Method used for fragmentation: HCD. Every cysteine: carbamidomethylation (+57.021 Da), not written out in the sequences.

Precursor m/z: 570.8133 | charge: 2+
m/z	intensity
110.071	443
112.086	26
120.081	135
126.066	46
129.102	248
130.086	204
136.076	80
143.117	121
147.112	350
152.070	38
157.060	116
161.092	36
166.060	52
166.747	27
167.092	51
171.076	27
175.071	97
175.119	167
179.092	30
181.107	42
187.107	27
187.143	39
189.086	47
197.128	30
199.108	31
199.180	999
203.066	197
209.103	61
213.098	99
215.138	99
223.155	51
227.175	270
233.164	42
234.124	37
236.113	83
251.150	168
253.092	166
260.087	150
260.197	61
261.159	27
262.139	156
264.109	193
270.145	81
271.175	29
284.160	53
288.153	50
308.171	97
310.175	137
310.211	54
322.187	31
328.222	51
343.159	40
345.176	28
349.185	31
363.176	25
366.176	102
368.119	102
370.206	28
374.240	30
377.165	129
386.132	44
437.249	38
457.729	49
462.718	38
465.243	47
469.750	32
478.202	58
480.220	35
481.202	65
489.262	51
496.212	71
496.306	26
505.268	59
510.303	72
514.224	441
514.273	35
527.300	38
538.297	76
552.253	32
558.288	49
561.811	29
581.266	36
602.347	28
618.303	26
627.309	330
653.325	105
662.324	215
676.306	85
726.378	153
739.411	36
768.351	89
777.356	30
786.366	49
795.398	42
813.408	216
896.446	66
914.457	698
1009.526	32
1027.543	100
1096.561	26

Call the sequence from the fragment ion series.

The 2+ precursor ion, m/z 570.8133, has neutral mass 1139.612 Da.

For the y series, read from the C-terminus and start from water plus a proton (19.018):
y1 147.112: +128.094 = K
y2 262.139: +115.027 = D
y3 377.165: +115.026 = D
y4 514.224: +137.059 = H
y5 627.309: +113.085 = L/I
y6 726.378: +99.069 = V
y7 813.408: +87.030 = S
y8 914.457: +101.049 = T
y9 1027.543: +113.086 = L/I
Mass difference, last y ion to MH+: 113.08 = L/I

The b-ion series, read from the N-terminus, with a start of 1.007 (one proton):
b2 227.175: +226.168 = maybe L/I + L/I
b3 328.222: +101.047 = T

The peptide matched here is LLTSVLHDDK; its mass is calculated as 1139.619 Da. The mass differences alone cannot distinguish L from I.

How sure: almost certain
Fragment annotation:
ion	m/z
a2	199.180
y8	914.457
immonium H	110.071
y4	514.224
y1	147.112
y5	627.309
b2	227.175
y1-H2O	129.102
y7	813.408
y1-NH3	130.086
internal-LH	251.150
internal-HD	253.092
y2	262.139
y6	726.378
y3	377.165
internal-HDD	368.119
internal-LHD	366.176
y9	1027.543
internal-LT	215.138
internal-TSV-H2O	270.145
y4-H2O	496.212
y8-H2O	896.446
internal-LHDD	481.202
y9-H2O 2+	505.268
b3-H2O	310.211
b3	328.222
internal-LH-CO	223.155
internal-TSV	288.153
y8 2+	457.729
internal-TS	189.086
internal-VLHD	465.243
y7-H2O	795.398
internal-LT-CO	187.143
internal-SVLH	437.249
internal-TS-CO	161.092
y9 2+	514.273
y9-H2O	1009.526
internal-LT-H2O	197.128
precursor-H2O 2+	561.811
internal-SV	187.107
internal-TS-H2O	171.076